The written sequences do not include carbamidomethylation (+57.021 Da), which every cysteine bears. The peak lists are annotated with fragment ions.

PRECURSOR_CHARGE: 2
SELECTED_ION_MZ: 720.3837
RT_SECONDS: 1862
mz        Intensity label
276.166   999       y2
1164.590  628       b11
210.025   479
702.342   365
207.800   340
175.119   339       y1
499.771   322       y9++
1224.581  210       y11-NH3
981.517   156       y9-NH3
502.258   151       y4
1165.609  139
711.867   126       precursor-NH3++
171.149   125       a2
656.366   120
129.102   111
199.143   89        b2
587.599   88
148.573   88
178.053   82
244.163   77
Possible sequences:
#1 VVNESGPVRPETR 90%
Elemental formula: C60H102N20O21
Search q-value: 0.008
Protein match: LacI family transcriptional regulator (RAM_22340, A0A9R0NYG2)
Protein positions: 39-51
Taxon: Amycolatopsis mediterranei
Measured neutral mass: 1438.753 Da
Order not fixed by the main ion series: N3-E4, S5-R9, P10-E11

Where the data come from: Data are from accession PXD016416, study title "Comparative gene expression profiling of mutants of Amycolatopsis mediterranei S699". Taxonomy: Amycolatopsis mediterranei S699. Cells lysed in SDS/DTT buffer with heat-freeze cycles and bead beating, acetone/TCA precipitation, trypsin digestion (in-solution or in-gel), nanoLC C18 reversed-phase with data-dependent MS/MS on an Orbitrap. Experimental condition: material: cells. The peptides come from proteins digested with trypsin. Spectra from Q Exactive.